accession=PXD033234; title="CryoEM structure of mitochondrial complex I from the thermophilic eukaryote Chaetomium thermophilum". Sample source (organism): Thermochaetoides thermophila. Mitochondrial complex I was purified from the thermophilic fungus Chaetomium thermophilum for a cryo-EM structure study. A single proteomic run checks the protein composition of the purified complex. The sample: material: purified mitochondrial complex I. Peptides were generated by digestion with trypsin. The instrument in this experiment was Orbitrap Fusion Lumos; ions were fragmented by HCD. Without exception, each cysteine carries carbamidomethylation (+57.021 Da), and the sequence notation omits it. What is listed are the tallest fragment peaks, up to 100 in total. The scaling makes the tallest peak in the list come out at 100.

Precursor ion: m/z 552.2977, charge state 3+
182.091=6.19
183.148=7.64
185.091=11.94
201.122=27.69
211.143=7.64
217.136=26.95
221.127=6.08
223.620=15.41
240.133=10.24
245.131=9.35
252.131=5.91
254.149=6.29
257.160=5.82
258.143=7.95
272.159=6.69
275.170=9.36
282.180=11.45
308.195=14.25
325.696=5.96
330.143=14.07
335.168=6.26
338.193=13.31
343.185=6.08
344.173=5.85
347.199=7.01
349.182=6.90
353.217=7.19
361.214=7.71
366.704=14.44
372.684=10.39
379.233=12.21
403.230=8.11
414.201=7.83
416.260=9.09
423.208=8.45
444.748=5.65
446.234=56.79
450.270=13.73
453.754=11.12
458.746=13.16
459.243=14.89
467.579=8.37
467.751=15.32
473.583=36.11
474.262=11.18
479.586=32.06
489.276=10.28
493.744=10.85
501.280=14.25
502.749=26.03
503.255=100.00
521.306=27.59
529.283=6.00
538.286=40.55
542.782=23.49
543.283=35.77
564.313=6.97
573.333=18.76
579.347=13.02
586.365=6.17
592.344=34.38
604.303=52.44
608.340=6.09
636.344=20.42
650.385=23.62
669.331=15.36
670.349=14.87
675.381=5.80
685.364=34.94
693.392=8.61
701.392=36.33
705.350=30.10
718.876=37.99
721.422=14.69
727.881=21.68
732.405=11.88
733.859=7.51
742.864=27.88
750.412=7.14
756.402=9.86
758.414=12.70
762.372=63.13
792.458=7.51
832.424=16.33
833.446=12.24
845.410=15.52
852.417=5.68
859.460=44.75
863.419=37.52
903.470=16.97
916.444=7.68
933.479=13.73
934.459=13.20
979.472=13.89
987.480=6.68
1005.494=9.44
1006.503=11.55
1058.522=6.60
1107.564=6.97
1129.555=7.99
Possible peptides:
1) ISPPLAAAATGTTGPSSR	0.99
Precursor error: +1.6 ppm
Bond coverage: 11 of 17
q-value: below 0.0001
From protein: Guanine nucleotide-exchange factor SEC12 (CTHT_0024240, G0S5B7)
Species: Chaetomium thermophilum
Residues the ladder does not order: I1-S2, P3-A6, S16-R18
Annotated peaks:
  201.122 b2
  223.620 y4++
  252.131 y5++
  282.180 int PLA
  308.195 int PPL
  344.173 y7-H2O++
  349.182 y3
  353.217 int PLAA
  372.684 y8-H2O++
  379.233 int PPLA
  423.208 y9-H2O++
  446.234 y4
  450.270 int PPLAA
  503.255 y5
  521.306 int PPLAAA
  579.347 b6
  604.303 y6
  650.385 b7
  670.349 y15-H2O++
  705.350 y7
  718.876 y16-H2O++
  721.422 b8
  727.881 y16++
  762.372 y8
  792.458 b9
  845.410 y9-H2O
  863.419 y9
  916.444 y10-H2O
  934.459 y10
  987.480 y11-H2O
  1005.494 y11
  1006.503 y11 13C
  1058.522 y12-H2O
  1129.555 y13-H2O
Probable second peptide in the scan: GLTMQVAVER, charge 2, m/z 552.30; its peaks: b3 272.159, y3 403.230, y4 474.262, y5 573.333, y6 701.392, y8 933.479